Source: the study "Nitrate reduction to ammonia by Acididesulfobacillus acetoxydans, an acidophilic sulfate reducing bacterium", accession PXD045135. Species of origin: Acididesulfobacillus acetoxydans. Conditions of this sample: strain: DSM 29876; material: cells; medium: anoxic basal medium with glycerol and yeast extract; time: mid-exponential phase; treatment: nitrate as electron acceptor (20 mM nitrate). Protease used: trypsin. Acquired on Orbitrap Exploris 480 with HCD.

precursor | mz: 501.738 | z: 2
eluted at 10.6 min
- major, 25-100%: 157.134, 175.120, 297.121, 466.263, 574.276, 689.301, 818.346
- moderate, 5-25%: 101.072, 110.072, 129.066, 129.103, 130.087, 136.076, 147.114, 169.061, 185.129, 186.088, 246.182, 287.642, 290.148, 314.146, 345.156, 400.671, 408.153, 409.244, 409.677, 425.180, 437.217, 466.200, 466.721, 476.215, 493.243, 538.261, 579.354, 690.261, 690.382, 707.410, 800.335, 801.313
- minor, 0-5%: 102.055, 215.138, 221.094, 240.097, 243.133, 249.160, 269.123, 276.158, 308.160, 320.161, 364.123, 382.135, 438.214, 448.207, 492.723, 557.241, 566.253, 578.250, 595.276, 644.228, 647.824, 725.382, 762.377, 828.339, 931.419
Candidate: AIEDHFDR
Est. probability: 0.99
PTMs: none | Backbone bonds with an ion: 6 of 7 | From protein: UTP--glucose-1-phosphate uridylyltransferase (DEACI_0267, A0A8S0WVJ6) | Position in protein: 63-70 | Organism: Acididesulfobacillus acetoxydans | Precursor neutral mass: 1001.461 Da | Stretches of unproven order: A1-I2
Peak identities:
102.055  immonium E
110.072  immonium H
157.134  a2+
175.120  y1+
185.129  b2+
215.138  int(IE-CO)
243.133  int(IE)
287.642  y4++
290.148  y2+
345.156  y5++
382.135  int(EDH)
400.671  y6-H2O++
409.677  y6++
437.217  y3+
574.276  y4+
689.301  y5+
800.335  y6-H2O+
801.313  y6-NH3+
818.346  y6+